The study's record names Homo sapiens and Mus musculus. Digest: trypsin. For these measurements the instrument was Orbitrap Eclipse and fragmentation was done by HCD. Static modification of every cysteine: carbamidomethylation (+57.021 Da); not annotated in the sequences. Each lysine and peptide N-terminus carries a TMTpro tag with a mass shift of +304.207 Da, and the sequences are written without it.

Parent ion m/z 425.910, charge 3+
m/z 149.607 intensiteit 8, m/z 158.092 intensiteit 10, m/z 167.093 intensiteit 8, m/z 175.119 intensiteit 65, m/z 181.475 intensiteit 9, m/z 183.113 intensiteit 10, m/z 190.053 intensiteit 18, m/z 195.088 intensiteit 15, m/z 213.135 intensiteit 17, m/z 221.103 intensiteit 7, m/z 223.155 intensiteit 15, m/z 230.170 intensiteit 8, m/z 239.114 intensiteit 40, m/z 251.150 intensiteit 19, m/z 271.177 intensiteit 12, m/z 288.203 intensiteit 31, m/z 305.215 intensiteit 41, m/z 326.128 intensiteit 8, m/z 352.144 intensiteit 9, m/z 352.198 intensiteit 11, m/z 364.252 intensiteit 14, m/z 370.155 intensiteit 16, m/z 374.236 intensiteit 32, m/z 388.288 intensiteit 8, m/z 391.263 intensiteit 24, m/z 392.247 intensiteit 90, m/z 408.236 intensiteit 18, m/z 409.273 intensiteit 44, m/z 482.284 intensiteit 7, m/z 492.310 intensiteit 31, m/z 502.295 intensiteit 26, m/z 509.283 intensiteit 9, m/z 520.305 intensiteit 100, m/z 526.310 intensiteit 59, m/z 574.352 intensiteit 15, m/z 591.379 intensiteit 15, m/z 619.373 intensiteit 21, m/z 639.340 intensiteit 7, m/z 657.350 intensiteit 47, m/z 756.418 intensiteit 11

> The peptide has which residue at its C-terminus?
Arginine, i.e. R.

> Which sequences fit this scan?
- SQVMTHLR - almost certain

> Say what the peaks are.
158.092	y(1)-NH3
175.119	y(1)
213.135	y(3) 2+
221.103	internal-TH-H2O
223.155	internal-HL-CO
239.114	internal-TH
251.150	internal-HL
271.177	y(2)-NH3
288.203	y(2)
305.215	cleaved tag
352.144	internal-MTH-H2O
352.198	internal-THL
364.252	a(1)
370.155	internal-MTH
392.247	b(1)
408.236	y(3)-NH3
492.310	a(2)
502.295	b(2)-H2O
509.283	y(4)-NH3
520.305	b(2)
526.310	y(4)
591.379	a(3)
619.373	b(3)
639.340	y(5)-H2O
657.350	y(5)
756.418	y(6)